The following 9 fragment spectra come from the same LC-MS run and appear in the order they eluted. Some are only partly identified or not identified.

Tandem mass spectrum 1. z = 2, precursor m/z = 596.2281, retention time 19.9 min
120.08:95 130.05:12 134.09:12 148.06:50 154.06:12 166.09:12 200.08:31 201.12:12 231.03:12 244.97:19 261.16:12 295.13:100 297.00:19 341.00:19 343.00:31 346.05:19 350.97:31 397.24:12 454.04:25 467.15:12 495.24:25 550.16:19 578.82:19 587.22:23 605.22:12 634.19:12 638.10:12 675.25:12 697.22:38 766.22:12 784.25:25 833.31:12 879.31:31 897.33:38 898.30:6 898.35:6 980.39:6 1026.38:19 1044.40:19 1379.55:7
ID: DDDM(ox)GFSLFE
Estimated confidence: 55%
Peak identities: y1 at 148.06 | y2 at 295.13 | y4 at 495.24 | b6 at 697.22 | b7 at 784.25 | b8 at 897.33 | b9 at 1044.40 | b7-H2O at 766.22 | b8-H2O at 879.31 | b9-H2O at 1026.38 | prec-H2O²⁺ at 587.22 | internal LF at 261.16 | immonium F at 120.08

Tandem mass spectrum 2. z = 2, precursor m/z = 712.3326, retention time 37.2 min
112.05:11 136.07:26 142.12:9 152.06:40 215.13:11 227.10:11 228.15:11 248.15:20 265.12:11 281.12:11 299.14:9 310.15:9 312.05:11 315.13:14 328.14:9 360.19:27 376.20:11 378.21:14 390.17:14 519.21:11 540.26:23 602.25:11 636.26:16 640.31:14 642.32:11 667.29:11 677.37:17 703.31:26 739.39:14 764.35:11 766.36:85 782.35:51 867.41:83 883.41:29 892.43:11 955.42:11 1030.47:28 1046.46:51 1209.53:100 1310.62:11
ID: LTYYTP(ox)EYETK
Estimated confidence: 70%
Peak identities: y4 at 540.26 | y6 at 782.35 | y7 at 883.41 | y8 at 1046.46 | y9 at 1209.53 | b3 at 378.21 | b5 at 642.32 | y6-H2O at 764.35 | b3-H2O at 360.19

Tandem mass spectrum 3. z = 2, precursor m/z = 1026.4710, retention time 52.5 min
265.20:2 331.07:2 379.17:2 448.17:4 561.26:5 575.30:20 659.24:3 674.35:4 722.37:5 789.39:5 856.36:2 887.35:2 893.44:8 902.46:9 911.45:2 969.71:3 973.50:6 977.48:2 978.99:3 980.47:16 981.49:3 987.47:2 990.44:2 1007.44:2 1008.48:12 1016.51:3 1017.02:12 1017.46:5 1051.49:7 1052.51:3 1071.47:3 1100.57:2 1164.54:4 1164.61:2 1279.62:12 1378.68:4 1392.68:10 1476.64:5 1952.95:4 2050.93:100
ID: S(ph)YTNLLDLASGNFPVM(ox)GR with an M+1 precursor
Estimated confidence: 95%
Organism: Arabidopsis thaliana
Peak identities: y3 at 379.17 | y5 at 575.30 | y6 at 722.37 | y8 at 893.44 | y9 at 980.47 | y10 at 1051.49 | y12 at 1279.62 | y13 at 1392.68 | b2 at 331.07 | b5 at 659.24 | b7 at 887.35 | b9 at 1071.47 | b13 at 1476.64 | b5-H3PO4 at 561.26 | b6-H3PO4 at 674.35 | b8-H3PO4 at 902.46 | b9-H3PO4 at 973.50 | b13-H3PO4 at 1378.68 | prec-NH3²⁺ at 1017.46 | prec at 2050.93

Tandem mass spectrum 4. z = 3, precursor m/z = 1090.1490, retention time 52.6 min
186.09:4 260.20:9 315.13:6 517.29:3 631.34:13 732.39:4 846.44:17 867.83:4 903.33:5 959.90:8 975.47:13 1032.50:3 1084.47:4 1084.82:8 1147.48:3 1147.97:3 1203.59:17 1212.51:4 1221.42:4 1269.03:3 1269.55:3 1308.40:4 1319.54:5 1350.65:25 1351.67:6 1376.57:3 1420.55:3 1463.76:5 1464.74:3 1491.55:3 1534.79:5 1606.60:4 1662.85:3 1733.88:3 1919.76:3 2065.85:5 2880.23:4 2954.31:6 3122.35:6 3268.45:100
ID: NAEPTEC(gsh)EEQVAQALFDLENTNQELK
Estimated confidence: 80%
Peak identities: y2 at 260.20 | y5 at 631.34 | y6 at 732.39 | y7 at 846.44 | y8 at 975.47 | y10 at 1203.59 | y11 at 1350.65 | y12 at 1463.76 | y13 at 1534.79 | y14 at 1662.85 | y15 at 1733.88 | y23 at 2954.31 | b2 at 186.09 | b3 at 315.13 | b12 at 1606.60 | b16 at 2065.85 | b23 at 2880.23 | b25 at 3122.35 | prec-NH3³⁺ at 1084.47 | prec at 3268.45

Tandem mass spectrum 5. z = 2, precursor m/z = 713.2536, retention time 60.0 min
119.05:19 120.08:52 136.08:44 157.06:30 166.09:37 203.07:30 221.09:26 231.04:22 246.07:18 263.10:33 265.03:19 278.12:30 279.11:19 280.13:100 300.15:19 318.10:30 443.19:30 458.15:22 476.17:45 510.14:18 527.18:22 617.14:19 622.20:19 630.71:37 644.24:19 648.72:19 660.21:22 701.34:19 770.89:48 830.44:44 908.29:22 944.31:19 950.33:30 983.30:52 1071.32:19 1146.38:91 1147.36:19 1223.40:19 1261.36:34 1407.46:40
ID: SDDGTC(gsh)VYNF
Estimated confidence: 35%
Peak identities: y2 at 280.13 | y3 at 443.19 | y5 at 950.33 | b5 at 476.17 | b7 at 983.30 | b8 at 1146.38 | y2-NH3 at 263.10 | b5-H2O at 458.15 | immonium F at 120.08 | immonium Y at 136.08

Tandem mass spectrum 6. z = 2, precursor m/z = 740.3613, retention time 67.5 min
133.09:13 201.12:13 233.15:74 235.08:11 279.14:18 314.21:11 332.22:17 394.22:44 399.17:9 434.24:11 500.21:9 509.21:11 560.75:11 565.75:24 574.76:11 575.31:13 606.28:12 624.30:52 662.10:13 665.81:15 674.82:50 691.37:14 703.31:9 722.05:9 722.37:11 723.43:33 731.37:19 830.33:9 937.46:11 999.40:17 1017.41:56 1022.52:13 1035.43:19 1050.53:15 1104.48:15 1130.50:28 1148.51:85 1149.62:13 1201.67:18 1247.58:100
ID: RAPS(ph)PGGGSSTIVTL
Estimated confidence: 80%
Runners-up: RAPSPGGGS(ph)STIVTL (confidence 5%)
Peak identities for the first candidate: y2 at 233.15 | y3 at 332.22 | b7 at 703.31 | b11 at 1035.43 | b12 at 1148.51 | b12²⁺ at 574.76 | b13 at 1247.58 | b13²⁺ at 624.30 | b14²⁺ at 674.82 | y3-H2O at 314.21 | b4-H3PO4 at 394.22 | b9-NH3 at 830.33 | b11-H3PO4 at 937.46 | b11-H2O at 1017.41 | b11-H2O²⁺ at 509.21 | b12-H3PO4 at 1050.53 | b12-H2O at 1130.50 | b12-H2O²⁺ at 565.75 | b13-H3PO4 at 1149.62 | b13-H3PO4²⁺ at 575.31 | b14-H2O²⁺ at 665.81 | prec-H3PO4²⁺ at 691.37 | prec-H2O²⁺ at 731.37

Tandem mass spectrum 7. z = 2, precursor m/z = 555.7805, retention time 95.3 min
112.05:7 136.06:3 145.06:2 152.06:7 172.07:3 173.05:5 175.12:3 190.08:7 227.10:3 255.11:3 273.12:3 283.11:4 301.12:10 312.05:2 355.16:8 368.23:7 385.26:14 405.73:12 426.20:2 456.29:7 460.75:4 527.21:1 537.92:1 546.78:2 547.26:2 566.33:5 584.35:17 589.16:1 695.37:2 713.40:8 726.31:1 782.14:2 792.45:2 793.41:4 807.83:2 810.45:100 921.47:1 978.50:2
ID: N(deam)GQPEQAPLR
Estimated confidence: 95%
Mass error: -0.1 ppm
Peak identities: y1 at 175.12 | y3 at 385.26 | y4 at 456.29 | y5 at 584.35 | y6 at 713.40 | y7 at 810.45 | y7²⁺ at 405.73 | b2 at 173.05 | b3 at 301.12 | b5 at 527.21 | b7 at 726.31 | y3-NH3 at 368.23 | y8-NH3 at 921.47 | y8-H2O²⁺ at 460.75 | y9-NH3 at 978.50 | b3-H2O at 283.11 | a2 at 145.06 | a3 at 273.12 | prec-H2O²⁺ at 546.78 | prec-NH3²⁺ at 547.26 | internal PE at 227.10 | internal QPE at 355.16 | internal PEQA at 426.20

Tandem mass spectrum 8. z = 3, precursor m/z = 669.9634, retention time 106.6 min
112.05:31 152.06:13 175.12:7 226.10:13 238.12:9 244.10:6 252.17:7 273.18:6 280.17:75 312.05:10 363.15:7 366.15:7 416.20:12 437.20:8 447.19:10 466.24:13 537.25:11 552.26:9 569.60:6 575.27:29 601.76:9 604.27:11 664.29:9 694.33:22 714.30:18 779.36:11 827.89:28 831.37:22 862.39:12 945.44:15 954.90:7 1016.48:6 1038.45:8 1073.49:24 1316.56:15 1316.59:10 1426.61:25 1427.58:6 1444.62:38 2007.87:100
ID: VSS(ph)PLQNEGANHNNYGAR
Estimated confidence: 90%
Runners-up: VS(ph)SPLQNEGANHNNYGAR (confidence 10%)
Mass error: +4.4 ppm
Peak identities for the first candidate: y1 at 175.12 | y4 at 466.24 | y6 at 694.33 | y7 at 831.37 | y7²⁺ at 416.20 | y8 at 945.44 | y9 at 1016.48 | y10 at 1073.49 | y10²⁺ at 537.25 | y11²⁺ at 601.76 | y12 at 1316.56 | y13 at 1444.62 | y14²⁺ at 779.36 | y15²⁺ at 827.89 | y15³⁺ at 552.26 | y17²⁺ at 954.90 | y13-H2O at 1426.61 | y13-NH3 at 1427.58 | y13-NH3²⁺ at 714.30 | y16-H3PO4²⁺ at 862.39 | prec-NH3³⁺ at 664.29 | prec at 2007.87 | internal NHN at 366.15

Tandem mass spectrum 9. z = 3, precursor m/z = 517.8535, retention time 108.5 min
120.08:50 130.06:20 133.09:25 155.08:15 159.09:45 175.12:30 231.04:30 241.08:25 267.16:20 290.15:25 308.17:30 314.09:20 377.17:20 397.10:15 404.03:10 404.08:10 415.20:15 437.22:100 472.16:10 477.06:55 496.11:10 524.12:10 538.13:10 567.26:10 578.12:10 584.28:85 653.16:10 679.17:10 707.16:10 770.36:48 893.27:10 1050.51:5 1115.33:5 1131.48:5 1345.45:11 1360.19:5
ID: DC(gsh)EEWFFDR
Estimated confidence: 85%
Mass error: -3.6 ppm
Peak identities: y1 at 175.12 | y2 at 290.15 | y3 at 437.22 | y4 at 584.28 | y5 at 770.36 | b2 at 524.12 | b3 at 653.16 | b6 at 1115.33 | y4-NH3 at 567.26 | y5-NH3²⁺ at 377.17 | a2 at 496.11 | internal C(gsh)E at 538.13 | immonium F at 120.08 | immonium W at 159.09

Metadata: The sample derives from Arabidopsis thaliana. The digest was prepared with trypsin. The experiment used TripleTOF 5600 as its mass spectrometer.